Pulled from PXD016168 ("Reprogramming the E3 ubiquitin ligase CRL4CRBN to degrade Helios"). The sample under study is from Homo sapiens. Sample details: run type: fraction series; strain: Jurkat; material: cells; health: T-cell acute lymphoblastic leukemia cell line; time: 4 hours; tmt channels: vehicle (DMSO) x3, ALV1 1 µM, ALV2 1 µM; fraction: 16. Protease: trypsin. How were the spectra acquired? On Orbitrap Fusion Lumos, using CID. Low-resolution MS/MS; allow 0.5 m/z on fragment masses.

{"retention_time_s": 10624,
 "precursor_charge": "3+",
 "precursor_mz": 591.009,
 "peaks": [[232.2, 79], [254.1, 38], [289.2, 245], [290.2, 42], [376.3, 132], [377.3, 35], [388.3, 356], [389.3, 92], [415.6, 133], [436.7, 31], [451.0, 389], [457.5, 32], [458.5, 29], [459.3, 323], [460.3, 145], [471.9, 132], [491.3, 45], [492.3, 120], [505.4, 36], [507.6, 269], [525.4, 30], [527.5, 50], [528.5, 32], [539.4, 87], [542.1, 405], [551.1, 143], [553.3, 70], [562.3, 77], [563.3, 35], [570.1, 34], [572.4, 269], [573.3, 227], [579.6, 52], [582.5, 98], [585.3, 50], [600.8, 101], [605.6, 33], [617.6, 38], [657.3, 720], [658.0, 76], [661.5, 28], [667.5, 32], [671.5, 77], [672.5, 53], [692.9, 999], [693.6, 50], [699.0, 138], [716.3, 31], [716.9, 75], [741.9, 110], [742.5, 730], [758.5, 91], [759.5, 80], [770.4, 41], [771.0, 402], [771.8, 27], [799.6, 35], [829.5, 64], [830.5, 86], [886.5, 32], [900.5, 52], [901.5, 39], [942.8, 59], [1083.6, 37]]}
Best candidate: [+229.1629]-C[+57.0215]TAPGLALSVLAVGGR
Estimated confidence: secure
Molecular formula: C74[13C]4H136N21[15N]O22S; From protein: Vacuolar fusion protein MON1 homolog B (MON1B, Q7L1V2); Residues: 268-283; Protein's organism: Homo sapiens; Precursor neutral mass: 1770.005 Da
Labelled peaks:
y2	232.2
y3	289.2
y4	388.3
y5	459.3
y6	572.4
y7	671.5
y8	758.5
y10²⁺	471.9
y13²⁺	605.6
b2	491.3
b3	562.3
b5	716.3
b6	829.5
b7	900.5
b7²⁺	451.0
b8²⁺	507.6
b9²⁺	551.1
b10²⁺	600.8
b11²⁺	657.3
b12²⁺	692.9
b13²⁺	741.9
b9-H2O²⁺	542.1
y4+i	389.3
b3+i	563.3